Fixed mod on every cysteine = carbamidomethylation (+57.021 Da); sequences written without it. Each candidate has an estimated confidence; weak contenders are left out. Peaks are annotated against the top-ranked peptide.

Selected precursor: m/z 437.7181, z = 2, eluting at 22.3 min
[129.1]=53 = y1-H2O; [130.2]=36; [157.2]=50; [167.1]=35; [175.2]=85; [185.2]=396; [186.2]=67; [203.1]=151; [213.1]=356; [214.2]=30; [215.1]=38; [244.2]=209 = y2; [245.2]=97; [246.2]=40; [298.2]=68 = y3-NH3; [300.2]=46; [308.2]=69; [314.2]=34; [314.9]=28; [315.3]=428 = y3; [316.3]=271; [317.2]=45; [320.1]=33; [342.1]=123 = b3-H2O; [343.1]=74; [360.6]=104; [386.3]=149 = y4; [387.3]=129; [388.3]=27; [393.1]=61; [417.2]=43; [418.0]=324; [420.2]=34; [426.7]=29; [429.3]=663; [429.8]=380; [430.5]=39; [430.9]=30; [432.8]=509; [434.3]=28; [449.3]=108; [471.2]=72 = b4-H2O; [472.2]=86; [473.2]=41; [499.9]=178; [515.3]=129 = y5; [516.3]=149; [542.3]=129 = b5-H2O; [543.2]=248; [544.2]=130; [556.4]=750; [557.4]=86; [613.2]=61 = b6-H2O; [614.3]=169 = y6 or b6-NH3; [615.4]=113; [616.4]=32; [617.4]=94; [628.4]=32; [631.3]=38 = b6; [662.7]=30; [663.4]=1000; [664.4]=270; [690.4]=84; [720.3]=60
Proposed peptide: EMVEAAPK - secure, 99%
Modified residues: none
Matched intensity: 17%
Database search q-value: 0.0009
Protein: Uncharacterized protein (AB1Y20_021241, A0AB34JKY8)
Location: 132-139
Organism: Prymnesium parvum
Order not shown by the fragments: E1-V3, P7-K8

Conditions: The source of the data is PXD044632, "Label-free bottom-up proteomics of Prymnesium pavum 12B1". Organism of origin: Prymnesium parvum. Sample details: strain: 12B1; material: lyophilized cell pellet; extract: tryptic peptides (urea/SDS lysate). enzyme=trypsin. These are CID spectra acquired on Orbitrap Fusion. Fragment tolerance: 0.5 m/z.